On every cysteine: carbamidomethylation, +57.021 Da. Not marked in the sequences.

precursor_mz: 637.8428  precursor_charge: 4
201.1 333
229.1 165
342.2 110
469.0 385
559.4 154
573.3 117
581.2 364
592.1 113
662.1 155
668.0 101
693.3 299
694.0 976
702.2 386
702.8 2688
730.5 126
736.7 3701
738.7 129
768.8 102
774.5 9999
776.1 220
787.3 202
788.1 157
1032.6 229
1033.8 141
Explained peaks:
702.8,y12 2+
469.0,y12 3+
787.3,y14 2+ +GI
736.7,y20 3+
774.5,y21 3+ +L
229.1,b2 +DL
342.2,b3 +L
1032.6,b10
201.1,a2
1033.8,b10 13C
Possible sequences:
* DLLEYAAAKGIPVTQTTKKPWSM, 90%
Modified residues: none
Calculated monoisotopic mass: 2547.3407 Da
Bonds covered: 5 of 22
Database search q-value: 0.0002
Protein match: Argininosuccinate synthase (arg12, O94354)
Organism: Schizosaccharomyces pombe

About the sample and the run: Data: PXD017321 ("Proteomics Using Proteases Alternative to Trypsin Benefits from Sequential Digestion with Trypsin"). organism=Schizosaccharomyces pombe OY26. Sample conditions: strain: oy26; material: whole cell lysate; extract: in-gel digest with AspN. Protease: Asp-N. The mass spectrometer used was LTQ Orbitrap Elite, with CID as the fragmentation method. Low-resolution MS/MS; allow 0.5 m/z on fragment masses.